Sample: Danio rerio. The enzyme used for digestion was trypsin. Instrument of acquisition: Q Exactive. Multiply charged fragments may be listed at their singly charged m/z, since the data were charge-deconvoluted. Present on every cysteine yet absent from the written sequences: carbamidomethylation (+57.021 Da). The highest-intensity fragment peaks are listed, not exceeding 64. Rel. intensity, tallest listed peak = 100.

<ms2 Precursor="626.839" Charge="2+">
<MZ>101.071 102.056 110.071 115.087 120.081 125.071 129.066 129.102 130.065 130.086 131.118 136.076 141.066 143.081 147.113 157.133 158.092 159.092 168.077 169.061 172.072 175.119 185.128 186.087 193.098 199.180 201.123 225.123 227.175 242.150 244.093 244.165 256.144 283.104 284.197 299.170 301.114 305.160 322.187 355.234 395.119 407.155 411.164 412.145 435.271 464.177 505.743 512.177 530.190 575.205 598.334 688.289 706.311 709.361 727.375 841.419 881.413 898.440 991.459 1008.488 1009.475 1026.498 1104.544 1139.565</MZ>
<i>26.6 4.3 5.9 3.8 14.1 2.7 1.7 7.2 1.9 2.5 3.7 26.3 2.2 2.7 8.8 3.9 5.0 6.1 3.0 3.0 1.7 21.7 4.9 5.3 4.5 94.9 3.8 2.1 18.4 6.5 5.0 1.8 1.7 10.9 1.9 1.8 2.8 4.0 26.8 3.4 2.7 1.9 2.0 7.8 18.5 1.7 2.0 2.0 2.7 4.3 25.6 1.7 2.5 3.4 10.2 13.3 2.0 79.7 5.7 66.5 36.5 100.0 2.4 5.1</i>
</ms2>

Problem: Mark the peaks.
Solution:
175.119 → y1 +R
322.187 → y2 +F
435.271 → y3 +I
598.334 → y4 +Y
727.375 → y5 +E
841.419 → y6 +N
898.440 → y7 +G
1026.498 → y8 +Q
227.175 → b2 +LI
355.234 → b3 +Q
158.092 → y1-NH3
305.160 → y2-NH3
709.361 → y5-H2O
881.413 → y7-NH3
1008.488 → y8-H2O
1009.475 → y8-NH3
199.180 → a2
172.072 → GN internal
186.087 → QG internal
242.150 → IQ internal
244.093 → NE internal
283.104 → GNE-H2O internal
299.170 → IQG internal
301.114 → GNE internal
407.155 → NEY internal
464.177 → GNEY internal
101.071 → immonium Q
102.056 → immonium E
120.081 → immonium F
136.076 → immonium Y

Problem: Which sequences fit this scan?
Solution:
#1 LIQGNEYIFR, very high

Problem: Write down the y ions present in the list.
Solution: y1, y2, y3, y4, y5, y6, y7 and y8.

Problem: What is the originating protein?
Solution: Titin isoform X1 (ttn.1, A0AC58GHJ4), residues 14859 to 14868.

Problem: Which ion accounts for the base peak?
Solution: The peak at m/z 1026.498 is y8: the last 8 residues (QGNEYIFR), charge 1+.

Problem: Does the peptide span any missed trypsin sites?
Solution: None were missed.